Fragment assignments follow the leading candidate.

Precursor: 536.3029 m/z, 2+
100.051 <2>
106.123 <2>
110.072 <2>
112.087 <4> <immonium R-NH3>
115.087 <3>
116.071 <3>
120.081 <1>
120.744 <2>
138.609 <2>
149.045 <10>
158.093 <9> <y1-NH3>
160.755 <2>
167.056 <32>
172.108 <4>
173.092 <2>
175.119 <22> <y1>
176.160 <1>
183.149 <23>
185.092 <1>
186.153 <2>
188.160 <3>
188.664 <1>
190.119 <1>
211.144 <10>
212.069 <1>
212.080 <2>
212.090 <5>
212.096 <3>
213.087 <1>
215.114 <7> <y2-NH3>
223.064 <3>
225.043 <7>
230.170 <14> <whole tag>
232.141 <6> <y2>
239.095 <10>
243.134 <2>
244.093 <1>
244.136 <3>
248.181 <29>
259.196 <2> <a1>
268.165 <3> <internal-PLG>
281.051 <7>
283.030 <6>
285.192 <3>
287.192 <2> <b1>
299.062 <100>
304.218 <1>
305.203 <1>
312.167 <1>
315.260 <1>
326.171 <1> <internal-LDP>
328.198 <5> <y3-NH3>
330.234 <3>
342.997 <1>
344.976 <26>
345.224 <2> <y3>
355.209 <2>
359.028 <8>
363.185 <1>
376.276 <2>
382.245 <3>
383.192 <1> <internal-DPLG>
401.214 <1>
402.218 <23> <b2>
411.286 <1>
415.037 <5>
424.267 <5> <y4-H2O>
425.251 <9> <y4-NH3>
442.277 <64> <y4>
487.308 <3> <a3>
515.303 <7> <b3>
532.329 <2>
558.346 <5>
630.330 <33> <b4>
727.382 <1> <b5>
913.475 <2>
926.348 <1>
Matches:
1) (+229.16)-GDLDPLGR (prob. 99%)
Molecular formula: C43[13C]4H79N12[15N]O15
Precursor error: -1.0 ppm
Explained intensity: 38%
Protein match: Proteasome inhibitor PI31 subunit (PI31, Q9V637)
Protein positions: 208-215
Measured neutral mass: 1070.591 Da
Stretches of unproven order: none

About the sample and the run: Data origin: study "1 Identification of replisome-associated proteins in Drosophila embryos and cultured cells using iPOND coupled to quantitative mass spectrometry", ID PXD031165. Sample origin: Drosophila melanogaster. The sample: material: whole embryos; time: 3-5 h after egg laying (post-MZT); extract: iPOND streptavidin pull-down of EdU-labelled nascent chromatin; multiplexed conditions: EdU pulse and thymidine chase replicates. Peptides were produced with trypsin as the protease. MS/MS fragmentation: HCD.